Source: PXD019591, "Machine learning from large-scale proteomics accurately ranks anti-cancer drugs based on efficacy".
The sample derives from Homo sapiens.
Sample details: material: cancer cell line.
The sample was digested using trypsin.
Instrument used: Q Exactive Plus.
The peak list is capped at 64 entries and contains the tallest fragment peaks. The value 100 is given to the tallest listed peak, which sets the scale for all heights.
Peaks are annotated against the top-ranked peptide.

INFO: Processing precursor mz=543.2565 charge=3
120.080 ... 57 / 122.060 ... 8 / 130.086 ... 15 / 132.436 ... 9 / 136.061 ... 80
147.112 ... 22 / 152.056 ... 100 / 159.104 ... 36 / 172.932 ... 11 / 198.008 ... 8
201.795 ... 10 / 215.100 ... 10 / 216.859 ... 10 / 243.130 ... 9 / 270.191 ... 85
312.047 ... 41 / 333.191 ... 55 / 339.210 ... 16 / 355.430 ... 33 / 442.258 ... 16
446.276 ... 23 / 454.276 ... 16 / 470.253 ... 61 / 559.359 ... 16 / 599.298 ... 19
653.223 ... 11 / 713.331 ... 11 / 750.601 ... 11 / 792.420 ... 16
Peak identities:
147.112,y1 +K
333.191,y2 +W
446.276,y3 +L
559.359,y4 +L
270.191,b2 +RL
130.086,y1-NH3
339.210,b3-H3PO4
470.253,b4-H3PO4
599.298,b5-H3PO4
713.331,b6-H3PO4
Peptide call: RLS(ph)MENEELLWK, 99%
Molecular formula: C68H111N18O24PS; Calculated mass: 1626.7477 Da; Mass error: -0.0 ppm; Matched intensity: 40%; Bond coverage: 5 of 11; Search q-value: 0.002; From protein: Microtubule-associated tumor suppressor 1 (MTUS1, Q9ULD2); Organism: Homo sapiens; Residues whose order the peaks leave open: R1-L2, S3-E8